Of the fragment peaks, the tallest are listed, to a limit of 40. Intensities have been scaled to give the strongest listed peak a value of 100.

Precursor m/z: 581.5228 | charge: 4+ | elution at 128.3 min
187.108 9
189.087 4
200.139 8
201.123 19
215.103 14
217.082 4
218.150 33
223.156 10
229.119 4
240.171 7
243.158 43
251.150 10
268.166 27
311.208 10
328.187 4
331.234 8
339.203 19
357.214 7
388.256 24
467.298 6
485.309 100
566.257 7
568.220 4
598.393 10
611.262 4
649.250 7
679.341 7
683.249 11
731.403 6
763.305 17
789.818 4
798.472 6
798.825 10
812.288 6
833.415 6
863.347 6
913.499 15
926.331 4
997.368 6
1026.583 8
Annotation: a2 (187.108) | y2-H2O (200.139) | y2-NH3 (201.123) | b2 (215.103) | y2 (218.150) | int HL-CO (223.156) | int DI (229.119) | y5++ (243.158) | int HL (251.150) | int LPG (268.166) | b3 (328.187) | y3 (331.234) | int PGIA (339.203) | y4 (388.256) | y5 (485.309) | b5 (568.220) | y6 (598.393) | b11++ (649.250) | b6 (683.249) | b13++ (763.305) | b14-H2O++ (789.818) | y8 (798.472) | b14++ (798.825) | b7 (812.288) | b15++ (863.347) | y9 (913.499) | b8 (926.331) | b9 (997.368) | y10 (1026.583)
Candidate sequences: {"VDISEDENAYHLDAELPGIAK, carrying an aluminium ion in place of three protons (+23.958 Da) at an undetermined site": "90%"}
Taxon: Chlorobaculum tepidum

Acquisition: The sample was prepared from Chlorobaculum tepidum TLS. Experimental condition: material: whole cell lysate; time: 40 hours post incubation. Protease for the digest: trypsin. MS/MS fragmentation: HCD.